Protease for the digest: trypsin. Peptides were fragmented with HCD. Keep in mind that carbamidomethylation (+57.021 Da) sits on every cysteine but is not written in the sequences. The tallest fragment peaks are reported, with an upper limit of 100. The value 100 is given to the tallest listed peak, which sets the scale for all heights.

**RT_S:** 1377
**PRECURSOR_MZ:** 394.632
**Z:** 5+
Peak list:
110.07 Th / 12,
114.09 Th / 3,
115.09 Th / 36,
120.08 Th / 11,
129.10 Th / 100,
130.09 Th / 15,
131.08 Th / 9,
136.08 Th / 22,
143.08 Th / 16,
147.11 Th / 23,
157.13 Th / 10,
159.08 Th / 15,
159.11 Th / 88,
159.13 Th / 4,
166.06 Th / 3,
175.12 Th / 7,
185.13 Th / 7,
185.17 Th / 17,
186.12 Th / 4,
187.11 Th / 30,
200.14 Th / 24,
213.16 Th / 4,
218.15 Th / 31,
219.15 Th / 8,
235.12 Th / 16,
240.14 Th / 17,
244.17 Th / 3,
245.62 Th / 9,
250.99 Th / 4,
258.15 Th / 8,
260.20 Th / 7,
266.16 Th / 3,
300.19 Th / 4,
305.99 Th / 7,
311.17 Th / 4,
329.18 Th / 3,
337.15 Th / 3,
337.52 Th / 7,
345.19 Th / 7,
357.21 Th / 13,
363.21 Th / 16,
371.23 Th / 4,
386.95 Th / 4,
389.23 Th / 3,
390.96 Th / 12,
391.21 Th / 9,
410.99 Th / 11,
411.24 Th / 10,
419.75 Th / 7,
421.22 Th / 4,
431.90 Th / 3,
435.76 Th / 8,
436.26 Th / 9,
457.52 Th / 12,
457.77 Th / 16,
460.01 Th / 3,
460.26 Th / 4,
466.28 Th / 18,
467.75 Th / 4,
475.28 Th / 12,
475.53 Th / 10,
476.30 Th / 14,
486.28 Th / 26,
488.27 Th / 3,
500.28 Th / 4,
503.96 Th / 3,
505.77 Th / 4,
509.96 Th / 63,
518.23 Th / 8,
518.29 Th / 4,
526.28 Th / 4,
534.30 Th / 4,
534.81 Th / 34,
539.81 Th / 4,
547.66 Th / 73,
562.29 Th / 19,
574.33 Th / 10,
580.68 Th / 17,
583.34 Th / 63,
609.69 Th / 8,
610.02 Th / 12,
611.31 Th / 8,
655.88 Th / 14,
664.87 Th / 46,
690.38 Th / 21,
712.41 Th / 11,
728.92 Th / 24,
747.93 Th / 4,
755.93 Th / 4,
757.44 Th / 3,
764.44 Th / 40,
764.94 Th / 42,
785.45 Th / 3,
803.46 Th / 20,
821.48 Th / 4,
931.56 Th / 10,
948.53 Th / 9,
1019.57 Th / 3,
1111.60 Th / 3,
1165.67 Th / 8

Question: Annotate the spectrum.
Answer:
ion	m/z
y1 +K	147.11
y2 +A	218.15
y6	562.29
y7 +K	690.38
y8 +I	803.46
y9 +K	931.56
y9 2+	466.28
y10 2+ +H	534.81
y11 +P	1165.67
y11 2+	583.34
y11 3+	389.23
y12 2+ +Y	664.87
y13 2+ +K	728.92
y13 3+	486.28
y14 2+ +A	764.44
y14 3+	509.96
y15 3+ +I	547.66
y16 3+ +V	580.68
y17 3+ +S	609.69
b2 +AA	143.08
b4 +SV	329.18
y1-H2O	129.10
y1-NH3	130.09
y2-H2O	200.14
y8-H2O	785.45
y9-NH3 2+	457.77
y11-H2O 2+	574.33
b4-H2O	311.17
a2	115.09
internal-AS-CO	131.08
internal-IA-CO	157.13
internal-AS	159.08
internal-SV-CO	159.11
internal-IA	185.13
internal-VI-CO	185.17
internal-SV	187.11
internal-VI	213.16
internal-PH	235.12
internal-ASV-H2O	240.14
internal-ASV	258.15
internal-HK	266.16
internal-SVI	300.19
internal-AKY	363.21
internal-ASVI	371.23
imm H	110.07
imm Y	136.08
y17 3+ iso1	610.02
y14 2+ iso1	764.94

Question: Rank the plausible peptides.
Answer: AASVIAKYPHKIKSGAEAK - confident

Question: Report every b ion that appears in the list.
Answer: b2 and b4.